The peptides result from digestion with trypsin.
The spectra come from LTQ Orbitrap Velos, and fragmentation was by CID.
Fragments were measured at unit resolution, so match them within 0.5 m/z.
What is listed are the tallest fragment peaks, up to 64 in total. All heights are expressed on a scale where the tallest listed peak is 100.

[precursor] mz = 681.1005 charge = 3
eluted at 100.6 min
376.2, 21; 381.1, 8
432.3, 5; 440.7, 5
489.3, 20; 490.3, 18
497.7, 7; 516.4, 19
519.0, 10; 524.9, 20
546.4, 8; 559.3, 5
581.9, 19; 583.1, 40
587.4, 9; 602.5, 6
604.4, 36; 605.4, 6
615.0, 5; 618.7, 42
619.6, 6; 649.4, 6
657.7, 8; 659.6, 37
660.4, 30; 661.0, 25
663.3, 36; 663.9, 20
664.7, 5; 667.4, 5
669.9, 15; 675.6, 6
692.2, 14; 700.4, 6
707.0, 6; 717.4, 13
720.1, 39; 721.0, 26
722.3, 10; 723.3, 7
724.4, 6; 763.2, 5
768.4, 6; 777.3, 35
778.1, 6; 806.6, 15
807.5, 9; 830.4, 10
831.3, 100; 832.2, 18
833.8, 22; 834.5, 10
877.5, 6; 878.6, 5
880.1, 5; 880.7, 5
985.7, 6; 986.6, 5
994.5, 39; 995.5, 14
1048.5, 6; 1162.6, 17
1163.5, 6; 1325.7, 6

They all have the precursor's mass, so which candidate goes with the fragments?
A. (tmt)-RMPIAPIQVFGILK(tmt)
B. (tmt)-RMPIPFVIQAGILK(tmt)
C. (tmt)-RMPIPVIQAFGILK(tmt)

C, sequence (tmt)-RMPIPVIQAFGILK(tmt).

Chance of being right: 0.99
Identified fragments: 618.7 = b9++, 583.1 = b8++, 720.1 = b11++, 659.6 = y4, 777.3 = b12++, 833.8 = b13++, 376.2 = y1, 489.3 = y2, 806.6 = y5, 692.2 = b10++, 519.0 = b7++, 877.5 = y6, 602.5 = y3, 763.2 = y12++